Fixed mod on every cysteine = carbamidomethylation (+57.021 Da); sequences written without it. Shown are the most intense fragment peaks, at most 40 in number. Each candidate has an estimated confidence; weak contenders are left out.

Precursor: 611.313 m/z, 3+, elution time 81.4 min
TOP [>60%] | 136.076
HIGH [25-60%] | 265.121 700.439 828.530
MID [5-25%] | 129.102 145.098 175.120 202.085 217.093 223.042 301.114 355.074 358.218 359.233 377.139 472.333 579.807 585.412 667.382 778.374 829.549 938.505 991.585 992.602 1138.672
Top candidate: YETANDFYKDLIAIR
How sure: 99%
Modified residues: none
Theoretical neutral mass: 1830.9152 Da
Bonds covered: 8 of 14
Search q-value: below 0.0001
Source protein: Phosphoenolpyruvate carboxylase (ppc, Q04KL8)
Peak identities:
y1 +R: 175.120
y3 +AI: 359.233
y4 +I: 472.333
y5 +L: 585.412
y6 +D: 700.439
y7 +K: 828.530
y8 +Y: 991.585
y9 +F: 1138.672
a2: 265.121
int. AND: 301.114
immonium Y: 136.076

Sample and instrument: Species listed for the study: Streptococcus pneumoniae TIGR4 and Streptococcus pneumoniae D39. The sample: strain: TIGR4; genotype: wild type; material: cell lysate; extract: size-exclusion fractions 4-5, >10 kDa, SDS-PAGE band. Peptides were produced with trypsin as the protease. For these measurements the instrument was Q Exactive HF.